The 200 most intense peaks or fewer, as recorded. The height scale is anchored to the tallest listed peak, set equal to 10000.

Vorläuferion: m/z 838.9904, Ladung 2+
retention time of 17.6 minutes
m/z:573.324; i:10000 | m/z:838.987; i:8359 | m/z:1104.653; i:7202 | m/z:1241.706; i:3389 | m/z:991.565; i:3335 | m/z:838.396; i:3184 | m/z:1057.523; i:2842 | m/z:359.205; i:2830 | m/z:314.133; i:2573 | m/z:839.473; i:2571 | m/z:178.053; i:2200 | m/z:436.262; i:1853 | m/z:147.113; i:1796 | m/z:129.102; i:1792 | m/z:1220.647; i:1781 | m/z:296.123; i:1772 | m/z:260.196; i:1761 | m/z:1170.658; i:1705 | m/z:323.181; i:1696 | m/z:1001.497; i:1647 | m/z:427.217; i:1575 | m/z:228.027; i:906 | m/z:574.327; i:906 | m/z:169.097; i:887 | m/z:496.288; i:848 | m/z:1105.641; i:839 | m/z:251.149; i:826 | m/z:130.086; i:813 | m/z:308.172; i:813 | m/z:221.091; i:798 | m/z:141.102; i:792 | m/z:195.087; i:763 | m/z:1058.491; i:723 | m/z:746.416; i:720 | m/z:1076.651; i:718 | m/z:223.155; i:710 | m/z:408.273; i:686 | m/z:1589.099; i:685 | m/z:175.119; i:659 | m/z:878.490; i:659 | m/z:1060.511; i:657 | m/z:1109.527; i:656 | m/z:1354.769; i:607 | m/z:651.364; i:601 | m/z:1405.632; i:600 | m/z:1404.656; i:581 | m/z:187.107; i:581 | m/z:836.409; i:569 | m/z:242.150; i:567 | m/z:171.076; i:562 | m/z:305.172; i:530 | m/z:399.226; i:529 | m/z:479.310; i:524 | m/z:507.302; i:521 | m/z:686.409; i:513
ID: KGHIAGSINLLPSEIK - very high
Molecular formula: C75H129N21O22
Precursor error: +2.5 ppm
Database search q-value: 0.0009
Protein: Uncharacterized protein YibN (yibN, P0AG29)
Residues: 67-82
Protein's organism: Escherichia coli
Observed mass: 1675.966 Da
Matched peaks:
129.102  y1-H2O
130.086  y1-NH3
147.113  y1
169.097  b2-NH3
195.087  int GH
223.155  int HI-CO
242.150  int IAG
251.149  int HI
260.196  y2
296.123  int PSE-H2O
305.172  b3-H2O
308.172  int GHI
314.133  int PSE
323.181  b3
408.273  a4
427.217  int LPSE
436.262  b4
479.310  a5
496.288  b10 2+
507.302  b5
573.324  y5
574.327  y5 iso1
651.364  b7
686.409  y6
746.416  y14 2+
838.987  prec 2+
878.490  b9
991.565  b10
1076.651  a11
1104.653  b11
1170.658  y11
1241.706  y12
1354.769  y13

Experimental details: Sample species: Escherichia coli. The sample: strain: JW0336 (Keio collection, lacI deletion); material: affinity-purified Pdu microcompartments; treatment: L-arabinose induction; dose: 0.4% L-arabinose; time: 1 h induction; medium: M9 minimal medium with 0.2% glucose; extract: SDS-PAGE gel band tryptic digest; method: nanoLC C18, solariX XR FT-ICR, HCD MS/MS. Protease: trypsin. Which fragmentation method? HCD.